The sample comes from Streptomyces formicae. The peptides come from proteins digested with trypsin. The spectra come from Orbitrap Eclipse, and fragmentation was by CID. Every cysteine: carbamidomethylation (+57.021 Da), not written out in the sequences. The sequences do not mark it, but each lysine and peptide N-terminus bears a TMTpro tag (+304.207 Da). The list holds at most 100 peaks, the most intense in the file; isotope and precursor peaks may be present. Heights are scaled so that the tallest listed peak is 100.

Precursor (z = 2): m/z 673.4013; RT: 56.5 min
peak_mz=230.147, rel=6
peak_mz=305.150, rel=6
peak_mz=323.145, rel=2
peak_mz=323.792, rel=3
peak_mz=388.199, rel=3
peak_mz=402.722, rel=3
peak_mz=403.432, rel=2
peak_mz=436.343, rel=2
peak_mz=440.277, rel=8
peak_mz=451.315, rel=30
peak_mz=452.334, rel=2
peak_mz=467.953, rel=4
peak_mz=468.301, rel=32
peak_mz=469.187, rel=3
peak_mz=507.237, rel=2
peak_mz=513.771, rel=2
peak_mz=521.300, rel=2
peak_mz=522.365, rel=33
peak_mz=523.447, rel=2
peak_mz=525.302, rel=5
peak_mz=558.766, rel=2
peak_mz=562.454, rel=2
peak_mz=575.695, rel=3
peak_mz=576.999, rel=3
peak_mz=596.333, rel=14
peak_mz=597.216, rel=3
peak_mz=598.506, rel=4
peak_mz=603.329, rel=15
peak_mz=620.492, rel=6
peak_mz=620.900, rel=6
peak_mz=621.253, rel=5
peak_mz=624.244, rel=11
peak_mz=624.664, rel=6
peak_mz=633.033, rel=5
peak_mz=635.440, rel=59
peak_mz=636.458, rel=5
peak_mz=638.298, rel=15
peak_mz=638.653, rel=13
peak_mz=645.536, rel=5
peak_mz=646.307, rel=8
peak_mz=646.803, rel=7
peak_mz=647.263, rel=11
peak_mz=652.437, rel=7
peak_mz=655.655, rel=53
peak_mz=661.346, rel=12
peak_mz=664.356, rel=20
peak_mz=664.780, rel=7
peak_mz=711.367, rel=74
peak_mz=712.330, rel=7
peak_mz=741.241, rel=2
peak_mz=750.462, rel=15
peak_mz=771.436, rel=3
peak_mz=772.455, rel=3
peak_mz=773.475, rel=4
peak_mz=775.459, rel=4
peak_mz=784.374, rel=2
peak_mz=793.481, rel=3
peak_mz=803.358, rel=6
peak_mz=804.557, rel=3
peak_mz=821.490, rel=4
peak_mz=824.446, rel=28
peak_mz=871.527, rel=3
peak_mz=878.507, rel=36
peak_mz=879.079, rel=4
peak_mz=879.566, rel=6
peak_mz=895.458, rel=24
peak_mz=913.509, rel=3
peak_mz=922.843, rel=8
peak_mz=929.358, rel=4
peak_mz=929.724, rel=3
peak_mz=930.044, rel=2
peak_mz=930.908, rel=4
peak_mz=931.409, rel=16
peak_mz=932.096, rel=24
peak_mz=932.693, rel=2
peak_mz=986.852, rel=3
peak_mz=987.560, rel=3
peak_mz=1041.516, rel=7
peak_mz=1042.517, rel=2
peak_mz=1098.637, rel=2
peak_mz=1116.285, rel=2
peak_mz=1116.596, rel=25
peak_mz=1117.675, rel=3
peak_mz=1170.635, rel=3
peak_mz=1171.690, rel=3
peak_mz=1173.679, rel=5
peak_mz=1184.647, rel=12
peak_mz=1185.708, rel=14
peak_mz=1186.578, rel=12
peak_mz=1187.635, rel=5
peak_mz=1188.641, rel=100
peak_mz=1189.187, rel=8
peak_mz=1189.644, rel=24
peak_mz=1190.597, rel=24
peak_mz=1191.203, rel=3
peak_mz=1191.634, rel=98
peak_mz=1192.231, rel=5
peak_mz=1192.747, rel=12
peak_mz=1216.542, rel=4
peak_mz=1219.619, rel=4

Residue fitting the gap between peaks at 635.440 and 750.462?
Taking the difference yields 115.022, in agreement with aspartate (D), residue mass 115.027.

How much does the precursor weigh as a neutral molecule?
It is 1344.788 Da, since (m/z − 1.00728) × 2 gives that value.

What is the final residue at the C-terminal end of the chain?
Lysine, symbol K.

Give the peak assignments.
440.277 a1; 451.315 y1; 522.365 y2; 525.302 b2; 596.333 b3; 635.440 y3; 711.367 b4; 750.462 y4; 821.490 y5; 824.446 b5; 878.507 y6; 895.458 b6

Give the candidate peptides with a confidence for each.
YGADIAK (0.99)

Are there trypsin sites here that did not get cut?
None were missed.

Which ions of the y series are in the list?
y1, y2, y3, y4, y5 and y6.

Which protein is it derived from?
L-lactate dehydrogenase (KY5_6713, A0A291QJ43), residues 292 to 298.